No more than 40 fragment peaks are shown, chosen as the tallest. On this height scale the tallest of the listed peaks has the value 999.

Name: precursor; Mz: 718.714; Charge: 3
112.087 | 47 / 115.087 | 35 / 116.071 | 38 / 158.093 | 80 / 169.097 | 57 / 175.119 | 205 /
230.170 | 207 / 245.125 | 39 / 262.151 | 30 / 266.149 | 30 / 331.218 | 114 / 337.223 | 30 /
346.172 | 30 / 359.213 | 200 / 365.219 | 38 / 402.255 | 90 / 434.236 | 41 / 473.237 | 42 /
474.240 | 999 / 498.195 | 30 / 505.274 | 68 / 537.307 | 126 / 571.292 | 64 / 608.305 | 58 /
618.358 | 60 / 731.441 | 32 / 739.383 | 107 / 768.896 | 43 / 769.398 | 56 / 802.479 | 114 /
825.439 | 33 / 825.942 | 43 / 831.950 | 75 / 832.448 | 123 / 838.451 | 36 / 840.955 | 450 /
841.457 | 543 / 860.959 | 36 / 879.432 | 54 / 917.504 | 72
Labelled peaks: 175.119 -> y1 +R, 262.151 -> y2 +S, 434.236 -> y4 +AT, 505.274 -> y5 +A, 618.358 -> y6 +L, 731.441 -> y7 +L, 802.479 -> y8 +A, 917.504 -> y9 +D, 537.307 -> y10^2 +R, 840.955 -> y17^2, 359.213 -> b1 +[TMT6plex]-E, 474.240 -> b2 +D, 571.292 -> b3 +P, 739.383 -> b5 +PA, 838.451 -> b6 +V, 768.896 -> b13^2, 825.439 -> b14^2 +L, 860.959 -> b15^2 +A, 158.093 -> y1-17, 245.125 -> y2-17, 346.172 -> y3-17, 831.950 -> y17-18^2, 832.448 -> y17-17^2, 331.218 -> a1, 169.097 -> int. PA, 266.149 -> int. PPA, 365.219 -> int. PPAV, 112.087 -> imm. R-17, 230.170 -> cleaved tag, 769.398 -> b13^2 13C, 825.942 -> b14^2 13C, 841.457 -> y17^2 13C
Suggested sequence: [TMT6plex]-EDPPAVAGDRDALLAATSR
Match probability: 0.99
PTMs: a TMT 6/10/11-plex tag on the N-terminus
Calculated mass: 2153.1279 Da
Matched intensity: 92%
Cleavages seen: 14 of 18

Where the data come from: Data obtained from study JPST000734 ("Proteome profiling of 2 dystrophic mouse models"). Taxonomy: Mus musculus. Experimental condition: strain: C57BL/6 background; material: tibialis anterior muscle; health: mixed: healthy and Duchenne muscular dystrophy models; time: 80 weeks of age; multiplexed genotypes: wild type, mdx, mdx52 (3 mice each); fraction: IEF fraction 22. Enzyme: trypsin. Fragmentation by HCD; spectra measured on Q Exactive.